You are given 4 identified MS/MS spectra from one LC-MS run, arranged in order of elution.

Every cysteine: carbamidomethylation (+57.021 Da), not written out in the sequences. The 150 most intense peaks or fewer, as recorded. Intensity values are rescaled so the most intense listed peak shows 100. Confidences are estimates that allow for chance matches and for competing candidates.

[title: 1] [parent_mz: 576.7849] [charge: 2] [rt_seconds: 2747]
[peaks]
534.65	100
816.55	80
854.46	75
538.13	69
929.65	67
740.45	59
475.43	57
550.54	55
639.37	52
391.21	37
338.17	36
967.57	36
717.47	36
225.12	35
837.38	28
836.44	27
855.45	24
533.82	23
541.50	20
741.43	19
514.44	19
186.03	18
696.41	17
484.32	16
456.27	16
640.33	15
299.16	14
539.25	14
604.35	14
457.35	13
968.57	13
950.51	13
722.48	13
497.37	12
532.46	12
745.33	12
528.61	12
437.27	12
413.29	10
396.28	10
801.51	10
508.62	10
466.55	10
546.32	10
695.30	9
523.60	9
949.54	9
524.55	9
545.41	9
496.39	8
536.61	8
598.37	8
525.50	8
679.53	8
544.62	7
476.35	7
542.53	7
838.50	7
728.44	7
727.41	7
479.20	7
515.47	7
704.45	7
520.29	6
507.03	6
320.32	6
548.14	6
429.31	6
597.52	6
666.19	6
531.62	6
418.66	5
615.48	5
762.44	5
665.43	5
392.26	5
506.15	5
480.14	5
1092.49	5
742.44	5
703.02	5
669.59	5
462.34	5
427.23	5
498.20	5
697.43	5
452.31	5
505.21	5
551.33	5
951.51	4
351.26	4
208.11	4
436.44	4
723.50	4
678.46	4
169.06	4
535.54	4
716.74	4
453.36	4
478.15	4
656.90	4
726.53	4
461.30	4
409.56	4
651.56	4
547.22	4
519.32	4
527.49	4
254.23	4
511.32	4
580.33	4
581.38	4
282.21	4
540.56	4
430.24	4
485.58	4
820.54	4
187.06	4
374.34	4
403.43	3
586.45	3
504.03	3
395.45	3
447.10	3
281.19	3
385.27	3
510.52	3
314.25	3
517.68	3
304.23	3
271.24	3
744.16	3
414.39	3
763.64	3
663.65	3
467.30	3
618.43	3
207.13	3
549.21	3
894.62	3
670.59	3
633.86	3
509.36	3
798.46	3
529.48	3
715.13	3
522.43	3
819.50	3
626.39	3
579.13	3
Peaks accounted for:
169.06  b2-NH3
186.03  b2
271.24  a3
281.19  b3-H2O
282.21  b3-NH3
299.16  b3
304.23  y2
385.27  a4
391.21  y3
392.26  y3 13C
396.28  b4-NH3
413.29  b4
414.39  b4 13C
484.32  y8 2+
496.39  b5-H2O
497.37  b5-NH3
498.20  b5-NH3 13C
514.44  b5
515.47  b5 13C
520.29  y4-H2O
532.46  y9-H2O 2+
538.13  y4
539.25  y4 13C
541.50  y9 2+
598.37  b6-NH3
639.37  y5
640.33  y5 13C
740.45  y6
741.43  y6 13C
745.33  b7-NH3
762.44  b7
763.64  b7 13C
836.44  y7-H2O
837.38  y7-NH3
838.50  y7-NH3 13C
854.46  y7
855.45  y7 13C
949.54  y8-H2O
950.51  y8-NH3 or a9
967.57  y8
968.57  y8 13C
Putative IDs:
#1 ANLNTTFSER, 0.99

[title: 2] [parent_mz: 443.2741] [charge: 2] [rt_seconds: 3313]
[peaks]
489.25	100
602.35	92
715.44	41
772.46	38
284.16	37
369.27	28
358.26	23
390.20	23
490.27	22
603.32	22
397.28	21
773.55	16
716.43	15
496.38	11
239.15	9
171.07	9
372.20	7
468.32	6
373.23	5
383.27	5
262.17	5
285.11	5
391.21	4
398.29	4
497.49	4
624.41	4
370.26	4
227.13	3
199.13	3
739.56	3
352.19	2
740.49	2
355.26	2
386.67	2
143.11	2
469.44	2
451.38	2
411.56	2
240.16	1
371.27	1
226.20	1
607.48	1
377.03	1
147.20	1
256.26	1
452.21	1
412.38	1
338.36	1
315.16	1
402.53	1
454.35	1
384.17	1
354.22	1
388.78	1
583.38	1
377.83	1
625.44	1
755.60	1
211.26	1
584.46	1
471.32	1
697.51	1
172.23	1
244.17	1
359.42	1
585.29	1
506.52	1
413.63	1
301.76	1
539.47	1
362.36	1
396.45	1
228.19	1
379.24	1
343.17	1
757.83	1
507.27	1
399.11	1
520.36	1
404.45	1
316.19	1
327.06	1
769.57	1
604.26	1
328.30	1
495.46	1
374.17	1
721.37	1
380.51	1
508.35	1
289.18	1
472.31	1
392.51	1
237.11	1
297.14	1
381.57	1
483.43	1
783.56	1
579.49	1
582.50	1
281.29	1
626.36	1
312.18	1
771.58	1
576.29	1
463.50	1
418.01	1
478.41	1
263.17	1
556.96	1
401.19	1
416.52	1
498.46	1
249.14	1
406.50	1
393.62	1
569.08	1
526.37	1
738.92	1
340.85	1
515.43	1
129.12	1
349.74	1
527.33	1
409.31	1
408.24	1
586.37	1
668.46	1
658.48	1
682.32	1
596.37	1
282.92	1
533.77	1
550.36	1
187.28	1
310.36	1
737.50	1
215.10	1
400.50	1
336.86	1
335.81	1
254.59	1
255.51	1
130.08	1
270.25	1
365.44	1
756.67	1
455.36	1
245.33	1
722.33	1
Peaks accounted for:
171.07  b2
262.17  y2
284.16  b3
358.26  y6 2+
369.27  a4
372.20  y3-H2O
386.67  y7 2+
390.20  y3
391.21  y3 13C
397.28  b4
398.29  b4 13C
468.32  a5
489.25  y4
490.27  y4 13C
496.38  b5
497.49  b5 13C
602.35  y5
603.32  y5 13C
624.41  b6
625.44  b6 13C
715.44  y6
716.43  y6 13C
739.56  b7
772.46  y7
773.55  y7 13C
Putative IDs:
#1 LGLLVQDK, 0.99

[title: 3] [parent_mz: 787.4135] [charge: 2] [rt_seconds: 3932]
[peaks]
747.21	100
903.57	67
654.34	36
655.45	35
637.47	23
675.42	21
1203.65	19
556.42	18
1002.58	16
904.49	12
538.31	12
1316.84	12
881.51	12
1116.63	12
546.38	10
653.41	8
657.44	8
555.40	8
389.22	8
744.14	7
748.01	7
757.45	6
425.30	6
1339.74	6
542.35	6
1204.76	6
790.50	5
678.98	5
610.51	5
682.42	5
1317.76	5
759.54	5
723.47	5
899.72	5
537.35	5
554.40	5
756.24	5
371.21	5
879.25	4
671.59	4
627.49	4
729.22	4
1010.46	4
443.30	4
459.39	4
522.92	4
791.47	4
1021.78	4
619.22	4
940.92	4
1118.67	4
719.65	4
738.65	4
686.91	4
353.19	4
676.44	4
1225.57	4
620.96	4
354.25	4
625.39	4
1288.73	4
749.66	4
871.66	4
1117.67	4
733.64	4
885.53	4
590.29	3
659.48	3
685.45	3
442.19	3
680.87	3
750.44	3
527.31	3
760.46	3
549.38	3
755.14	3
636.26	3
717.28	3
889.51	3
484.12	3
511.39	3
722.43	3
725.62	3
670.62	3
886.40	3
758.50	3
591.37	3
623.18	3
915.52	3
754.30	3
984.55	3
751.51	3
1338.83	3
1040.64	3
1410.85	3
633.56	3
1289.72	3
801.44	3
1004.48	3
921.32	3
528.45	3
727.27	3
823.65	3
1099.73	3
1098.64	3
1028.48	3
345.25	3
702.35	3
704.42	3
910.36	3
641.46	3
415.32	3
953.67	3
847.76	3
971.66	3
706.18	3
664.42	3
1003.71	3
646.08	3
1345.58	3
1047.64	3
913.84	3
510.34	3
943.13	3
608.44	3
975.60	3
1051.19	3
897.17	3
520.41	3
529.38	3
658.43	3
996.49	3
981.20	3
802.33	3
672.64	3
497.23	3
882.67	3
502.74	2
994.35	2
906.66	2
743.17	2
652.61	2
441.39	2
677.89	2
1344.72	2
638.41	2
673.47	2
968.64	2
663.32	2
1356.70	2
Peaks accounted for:
353.19  b3-H2O
371.21  b3
459.39  y4
546.38  y5
554.40  b5-H2O
653.41  b6-H2O
654.34  b6-NH3
657.44  y6-H2O
675.42  y6
676.44  y6 13C
790.50  y7
881.51  b8-H2O
882.67  b8-H2O 13C
885.53  y8-H2O
903.57  y8
904.49  y8 13C
984.55  y9-H2O
1002.58  y9
1003.71  y9 13C
1028.48  b9
1116.63  y10
1117.67  y10 13C
1203.65  y11
1204.76  y11 13C
1225.57  b11-H2O
1316.84  y12
1317.76  y12 13C
1356.70  b12
Putative IDs:
#1 QEISNVLDESQIAK, 0.90

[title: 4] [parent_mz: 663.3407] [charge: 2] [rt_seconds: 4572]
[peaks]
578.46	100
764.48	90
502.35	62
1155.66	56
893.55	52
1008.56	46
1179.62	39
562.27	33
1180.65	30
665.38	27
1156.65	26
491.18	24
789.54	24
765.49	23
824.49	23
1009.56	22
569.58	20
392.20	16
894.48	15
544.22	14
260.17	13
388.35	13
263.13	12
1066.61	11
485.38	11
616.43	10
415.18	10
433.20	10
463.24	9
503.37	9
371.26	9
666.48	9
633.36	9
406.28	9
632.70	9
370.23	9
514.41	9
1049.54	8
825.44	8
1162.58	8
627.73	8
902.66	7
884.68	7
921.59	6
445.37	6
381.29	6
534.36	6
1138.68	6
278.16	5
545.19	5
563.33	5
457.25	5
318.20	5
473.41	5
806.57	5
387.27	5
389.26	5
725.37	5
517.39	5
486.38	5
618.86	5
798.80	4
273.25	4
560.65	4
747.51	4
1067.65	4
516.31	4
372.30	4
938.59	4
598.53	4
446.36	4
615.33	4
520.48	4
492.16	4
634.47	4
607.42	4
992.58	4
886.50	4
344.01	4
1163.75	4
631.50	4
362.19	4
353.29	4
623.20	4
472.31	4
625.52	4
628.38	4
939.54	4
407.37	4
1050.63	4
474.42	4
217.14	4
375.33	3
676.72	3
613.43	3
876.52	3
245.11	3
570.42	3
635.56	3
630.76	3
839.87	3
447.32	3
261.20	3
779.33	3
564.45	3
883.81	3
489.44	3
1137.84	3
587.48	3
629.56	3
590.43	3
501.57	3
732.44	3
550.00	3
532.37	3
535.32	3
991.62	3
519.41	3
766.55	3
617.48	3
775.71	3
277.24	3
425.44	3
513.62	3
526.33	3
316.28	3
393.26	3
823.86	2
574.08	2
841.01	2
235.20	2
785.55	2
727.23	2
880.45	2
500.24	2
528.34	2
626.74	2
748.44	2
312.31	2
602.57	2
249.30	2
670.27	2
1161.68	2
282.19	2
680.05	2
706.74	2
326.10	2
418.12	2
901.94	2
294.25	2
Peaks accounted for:
260.17  y2
318.20  b3
370.23  y3-H2O
371.26  y3-NH3
388.35  y3
389.26  y3 13C
415.18  b4-H2O
433.20  b4
485.38  y4-NH3
486.38  y4-NH3 13C
502.35  y4
503.37  y4 13C
544.22  b5-H2O
545.19  b5-H2O 13C
562.27  b5
563.33  b5 13C
578.46  y9 2+
633.36  a6
665.38  y5
666.48  y5 13C
764.48  y6
765.49  y6 13C
824.49  b7
825.44  b7 13C
876.52  y7-NH3
893.55  y7
894.48  y7 13C
1008.56  y8
1009.56  y8 13C
1049.54  b9-NH3
1050.63  b9-NH3 13C
1066.61  b9
1067.65  b9 13C
1155.66  y9
1156.65  y9 13C
1162.58  b10-NH3
1163.75  b10-NH3 13C
1179.62  b10
1180.65  b10 13C
Putative IDs:
#1 AVFDEVYNQIK, 0.99

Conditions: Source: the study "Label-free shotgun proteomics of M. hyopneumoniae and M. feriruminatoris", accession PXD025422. The study covers Mesomycoplasma hyopneumoniae 232 and Mycoplasma feriruminatoris. Experimental condition: strain: 232; material: cells; medium: Hayflick medium without glucose with 0.5% sodium pyruvate; time: 48 h growth. Peptides were generated by digestion with trypsin. The instrument was LTQ Orbitrap Velos, and the fragmentation method was CID. Low-resolution MS/MS; allow 0.5 m/z on fragment masses.